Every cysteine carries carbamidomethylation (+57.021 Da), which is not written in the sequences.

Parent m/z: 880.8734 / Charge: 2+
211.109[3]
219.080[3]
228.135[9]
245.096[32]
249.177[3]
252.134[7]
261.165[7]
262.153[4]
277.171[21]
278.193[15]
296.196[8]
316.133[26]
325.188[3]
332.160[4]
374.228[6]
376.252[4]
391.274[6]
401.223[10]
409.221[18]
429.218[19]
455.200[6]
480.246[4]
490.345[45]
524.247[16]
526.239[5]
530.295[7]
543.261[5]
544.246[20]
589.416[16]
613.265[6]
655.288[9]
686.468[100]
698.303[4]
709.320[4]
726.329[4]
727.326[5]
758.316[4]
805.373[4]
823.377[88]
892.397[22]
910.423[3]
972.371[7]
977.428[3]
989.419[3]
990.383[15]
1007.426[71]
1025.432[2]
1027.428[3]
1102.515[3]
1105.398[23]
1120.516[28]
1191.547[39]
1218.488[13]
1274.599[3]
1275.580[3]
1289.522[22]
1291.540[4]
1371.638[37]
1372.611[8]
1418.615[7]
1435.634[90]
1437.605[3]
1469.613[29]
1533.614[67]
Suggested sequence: LNPM(ox)AIDS(ph)PAMDFSR, probability 0.99
Formula: C71H114N19O27PS2 | Calculated monoisotopic mass: 1759.7311 Da | Mass error: +0.7 ppm | Intensity explained: 66% | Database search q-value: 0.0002 | From protein: B-cell lymphoma/leukemia 11B (BCL11B, Q9C0K0) | Position in protein: 351-365 | Organism: Homo sapiens | Precursor neutral mass: 1759.732 Da | Order not fixed by the main ion series: L1-N2, S14-R15
Peak identities: b2-NH3 at 211.109; internal M(ox)A at 219.080; b2 at 228.135; internal PM(ox) at 245.096; y2 at 262.153; internal PM(ox)A at 316.133; b3 at 325.188; y3 at 409.221; internal PM(ox)AI at 429.218; b4-NH3 at 455.200; y4 at 524.247; b5-NH3 at 526.239; b5 at 543.261; internal PM(ox)AID at 544.246; y5 at 655.288; y6 at 726.329; y7-H2O at 805.373; y7 at 823.377; y8-H3PO4 at 892.397; y8-H2O at 972.371; y8 at 990.383; y9-H3PO4 at 1007.426; y9 at 1105.398; y10-H3PO4 at 1120.516; y11-H3PO4 at 1191.547; y10 at 1218.488; y11 at 1289.522; y13-H3PO4 at 1435.634; y13-CH4SO at 1469.613; y13 at 1533.614

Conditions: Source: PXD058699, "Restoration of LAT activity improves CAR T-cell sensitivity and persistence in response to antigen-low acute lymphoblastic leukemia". Species: Homo sapiens. SDS/TCEP lysis, SP3 digestion with Lys-C/trypsin, TiO2 then Fe-NTA phosphopeptide enrichment, high-pH C18 fractionation into 12 concatenated fractions; SILAC (light/medium/heavy) analysed on Q Exactive HF-X. Digestion of the proteins employed trypsin. What were the spectra measured on? Q Exactive HF-X. The peak lists were processed by MaxQuant, which moves fragments of known charge to their 1+ m/z.